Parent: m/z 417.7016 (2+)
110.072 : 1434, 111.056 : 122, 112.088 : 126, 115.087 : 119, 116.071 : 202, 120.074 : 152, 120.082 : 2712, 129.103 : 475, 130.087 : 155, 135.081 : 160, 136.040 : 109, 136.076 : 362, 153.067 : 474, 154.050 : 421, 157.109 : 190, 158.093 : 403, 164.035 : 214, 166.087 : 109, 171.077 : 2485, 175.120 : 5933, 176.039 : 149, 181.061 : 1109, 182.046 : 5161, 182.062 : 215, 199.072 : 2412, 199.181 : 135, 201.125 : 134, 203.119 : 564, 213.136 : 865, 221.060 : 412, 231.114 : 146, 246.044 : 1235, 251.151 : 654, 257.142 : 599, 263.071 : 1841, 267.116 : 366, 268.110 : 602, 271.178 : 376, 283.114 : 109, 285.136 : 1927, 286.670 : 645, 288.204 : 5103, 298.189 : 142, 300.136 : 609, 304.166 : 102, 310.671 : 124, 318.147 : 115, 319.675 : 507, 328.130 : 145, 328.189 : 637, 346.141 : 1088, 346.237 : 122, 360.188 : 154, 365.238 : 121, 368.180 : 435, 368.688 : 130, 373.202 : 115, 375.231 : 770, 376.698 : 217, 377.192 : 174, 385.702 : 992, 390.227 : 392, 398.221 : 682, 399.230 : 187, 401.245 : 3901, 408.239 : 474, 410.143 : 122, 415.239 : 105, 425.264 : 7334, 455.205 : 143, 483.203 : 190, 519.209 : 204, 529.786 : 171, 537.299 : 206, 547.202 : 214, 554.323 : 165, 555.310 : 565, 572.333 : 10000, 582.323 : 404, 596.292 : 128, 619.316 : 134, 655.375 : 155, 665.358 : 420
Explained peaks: y1 +R 175.120 | y2 +L 288.204 | y3 +H 425.264 | y4 +F 572.333 | y4^2 286.670 | y5^2 +M[+15.9949] 360.188 | b2 +DM[+15.9949] 263.071 | b3 +F 410.143 | b4 +H 547.202 | y1-H2O 157.109 | y1-NH3 158.093 | y2-NH3 271.178 | y3-NH3 408.239 | y4-H2O 554.323 | y4-NH3 555.310 | y5-CH4SO 655.375 | y5-CH4SO^2 328.189 | b2-CH4SO 199.072 | b3-CH4SO 346.141 | b4-CH4SO 483.203 | precursor-CH4SO^2 385.702 | HL internal 251.151 | FH-CO internal 257.142 | FH internal 285.136 | FHL internal 398.221 | H immonium 110.072 | R-NH3 immonium 112.088 | F immonium 120.082
Leading candidate: DM[+15.9949]FHLR
How sure: high
Competing matches: none
Mods: oxidation on M2
Formula: C36H55N11O10S
Mass error: +3.9 ppm
Measured neutral mass: 833.389 Da
Stretches of unproven order: none

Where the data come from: Sample origin: Homo sapiens. Dissociation method: HCD.